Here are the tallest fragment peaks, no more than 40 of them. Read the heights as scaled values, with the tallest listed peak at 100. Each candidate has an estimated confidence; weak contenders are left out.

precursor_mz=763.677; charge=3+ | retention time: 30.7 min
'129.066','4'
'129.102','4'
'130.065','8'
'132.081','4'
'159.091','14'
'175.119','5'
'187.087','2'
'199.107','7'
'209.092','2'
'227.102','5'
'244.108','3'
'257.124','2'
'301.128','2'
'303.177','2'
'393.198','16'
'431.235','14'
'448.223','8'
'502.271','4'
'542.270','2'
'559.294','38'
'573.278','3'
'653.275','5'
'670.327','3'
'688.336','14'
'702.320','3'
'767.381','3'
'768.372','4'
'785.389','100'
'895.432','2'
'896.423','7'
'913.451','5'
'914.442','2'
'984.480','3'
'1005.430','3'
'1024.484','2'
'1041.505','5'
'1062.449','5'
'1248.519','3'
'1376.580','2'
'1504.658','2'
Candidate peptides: {"KSGNWESSEGWGAQPEGAGAQR": 0.99}
Molecular formula: C96H141N31O35 | Matched intensity: 93% | Bonds covered: 14 of 21 | From protein: Sorting nexin-9 (SNX9, Q9Y5X1) | Species: Homo sapiens
What each peak is:
ion	m/z
internal GA	129.07
imm. W	159.09
y1	175.12
b2-NH3	199.11
internal PE-H2O	209.09
internal PE	227.10
internal GW	244.11
internal GAQ	257.12
internal NW	301.13
y2	303.18
y8++	393.20
y4	431.24
y9-H2O++	448.22
y5	502.27
y6-NH3	542.27
y6	559.29
b5	573.28
b12++	653.28
y7-H2O	670.33
y7	688.34
b6	702.32
y8-H2O	767.38
y8	785.39
y9-H2O	895.43
y9-NH3	896.42
y9	913.45
y10	984.48
b9	1005.43
y11-NH3	1024.48
y11	1041.51
b10	1062.45
b11	1248.52
b13	1376.58
b14	1504.66

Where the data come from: The specimen is from Homo sapiens. Fragmentation type: HCD.